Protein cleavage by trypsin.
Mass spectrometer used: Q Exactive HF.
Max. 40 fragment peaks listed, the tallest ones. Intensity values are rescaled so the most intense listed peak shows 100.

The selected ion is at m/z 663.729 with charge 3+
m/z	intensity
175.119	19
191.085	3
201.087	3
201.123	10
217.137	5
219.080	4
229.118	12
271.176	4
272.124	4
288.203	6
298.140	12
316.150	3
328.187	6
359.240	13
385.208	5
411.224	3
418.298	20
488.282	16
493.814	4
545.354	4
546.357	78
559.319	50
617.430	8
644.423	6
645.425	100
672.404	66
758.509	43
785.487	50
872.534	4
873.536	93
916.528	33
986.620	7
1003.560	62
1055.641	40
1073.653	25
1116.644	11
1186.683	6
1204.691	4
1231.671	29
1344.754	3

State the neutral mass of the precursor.
Neutral mass: 1988.165 Da; formula: (m/z − 1.00728) × 3.

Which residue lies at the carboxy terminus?
It is arginine (R).

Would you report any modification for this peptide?
Yes, list a TMTpro tag on the N-terminus.

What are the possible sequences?
* [TMTpro]-IQVIDISMILAEAIR	99%

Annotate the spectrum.
175.119: y1
288.203: y2
359.240: y3
488.282: y4
559.319: y5
672.404: y6
785.487: y7
916.528: y8
1003.560: y9
1116.644: y10
1231.671: y11
1344.754: y12
418.298: b1
546.357: b2
645.425: b3
758.509: b4
873.536: b5
986.620: b6
1073.653: b7
1204.691: b8
271.176: y2-NH3
1055.641: b7-H2O
1186.683: b8-H2O
617.430: a3
191.085: SM-CO internal
201.087: AE internal
201.123: IS internal
219.080: SM internal
229.118: ID internal
272.124: AEA internal
298.140: DIS-H2O internal
316.150: DIS internal
328.187: VID internal
385.208: LAEA internal

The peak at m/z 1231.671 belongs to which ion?
The peak at m/z 1231.671 is y11: the last 11 residues (DISMILAEAIR), charge 1+.